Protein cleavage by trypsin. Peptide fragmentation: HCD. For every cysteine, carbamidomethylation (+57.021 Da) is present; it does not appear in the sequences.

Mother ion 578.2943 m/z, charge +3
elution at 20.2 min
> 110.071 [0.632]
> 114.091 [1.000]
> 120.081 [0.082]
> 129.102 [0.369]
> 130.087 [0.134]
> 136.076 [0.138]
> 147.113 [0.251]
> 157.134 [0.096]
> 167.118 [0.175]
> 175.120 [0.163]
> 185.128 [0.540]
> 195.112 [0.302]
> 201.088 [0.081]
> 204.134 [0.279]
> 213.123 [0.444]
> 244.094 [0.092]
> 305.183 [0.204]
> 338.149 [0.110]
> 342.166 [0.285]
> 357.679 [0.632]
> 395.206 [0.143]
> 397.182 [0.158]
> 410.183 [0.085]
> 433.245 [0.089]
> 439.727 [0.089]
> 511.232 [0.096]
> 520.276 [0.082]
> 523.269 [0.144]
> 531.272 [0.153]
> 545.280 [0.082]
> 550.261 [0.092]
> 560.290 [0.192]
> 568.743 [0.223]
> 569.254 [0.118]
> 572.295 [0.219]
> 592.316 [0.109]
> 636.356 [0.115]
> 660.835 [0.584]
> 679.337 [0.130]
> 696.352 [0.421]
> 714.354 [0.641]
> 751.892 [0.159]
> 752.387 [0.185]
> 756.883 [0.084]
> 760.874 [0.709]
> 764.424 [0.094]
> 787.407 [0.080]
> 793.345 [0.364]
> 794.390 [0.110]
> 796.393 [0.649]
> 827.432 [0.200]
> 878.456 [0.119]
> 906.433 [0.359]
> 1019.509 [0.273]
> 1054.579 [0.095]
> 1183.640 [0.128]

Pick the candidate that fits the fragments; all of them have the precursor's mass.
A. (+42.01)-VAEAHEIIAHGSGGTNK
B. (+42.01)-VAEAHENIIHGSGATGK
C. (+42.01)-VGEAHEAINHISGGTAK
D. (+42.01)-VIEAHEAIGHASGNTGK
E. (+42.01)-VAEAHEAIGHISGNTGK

Answer: B ((+42.01)-VAEAHENIIHGSGATGK).

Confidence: almost certain
Explained peaks: 147.113 y1 | 204.134 y2 | 305.183 y3 | 433.245 y5 | 520.276 y6 | 714.354 y8 | 357.679 y8++ | 827.432 y9 | 1054.579 y11 | 592.316 y12++ | 660.835 y13++ | 696.352 y14++ | 760.874 y15++ | 796.393 y16++ | 213.123 b2 | 342.166 b3 | 550.261 b5 | 793.345 b7 | 397.182 b7++ | 906.433 b8 | 1019.509 b9 | 679.337 b13++ | 129.102 y1-H2O | 130.087 y1-NH3 | 195.112 b2-H2O | 114.091 a1 | 185.128 a2 | 572.295 parent-H2O+++ | 201.088 AE internal | 244.094 EN internal | 395.206 IHGS internal | 110.071 Imm-H